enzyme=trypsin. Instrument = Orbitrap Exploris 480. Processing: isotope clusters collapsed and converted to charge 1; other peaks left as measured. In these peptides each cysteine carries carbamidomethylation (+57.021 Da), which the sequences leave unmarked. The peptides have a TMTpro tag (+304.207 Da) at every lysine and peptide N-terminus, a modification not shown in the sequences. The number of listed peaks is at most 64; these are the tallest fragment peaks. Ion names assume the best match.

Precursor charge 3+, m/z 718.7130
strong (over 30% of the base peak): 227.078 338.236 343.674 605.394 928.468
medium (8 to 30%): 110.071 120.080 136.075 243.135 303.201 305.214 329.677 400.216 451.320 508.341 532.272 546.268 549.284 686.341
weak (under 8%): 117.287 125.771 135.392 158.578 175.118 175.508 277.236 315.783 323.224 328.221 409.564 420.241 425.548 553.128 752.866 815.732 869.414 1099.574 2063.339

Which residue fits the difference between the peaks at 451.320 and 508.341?
The spacing of 57.021 matches glycine (G), whose residue mass is 57.021.

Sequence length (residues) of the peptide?
13 residues long.

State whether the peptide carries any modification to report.
No, there is none to report.

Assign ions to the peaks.
y1 = 451.320; y2 = 508.341; y3 = 605.394; y3^2 = 303.201; b1 = 420.241; b2 = 549.284; b3 = 686.341; b3^2 = 343.674; b4^2 = 400.216; b5 = 928.468; b6^2 = 546.268; int. LE = 243.135; immonium H = 110.071; immonium Y = 136.075; intact tag = 305.214

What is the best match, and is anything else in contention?
1. DEHLEYLETDPGK (confidence 0.99)

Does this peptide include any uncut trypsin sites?
There are none.

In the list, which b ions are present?
b1, b2, b3, b4, b5 and b6.

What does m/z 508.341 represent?
m/z 508.341 is y2: the last 2 residues (GK), charge 1+.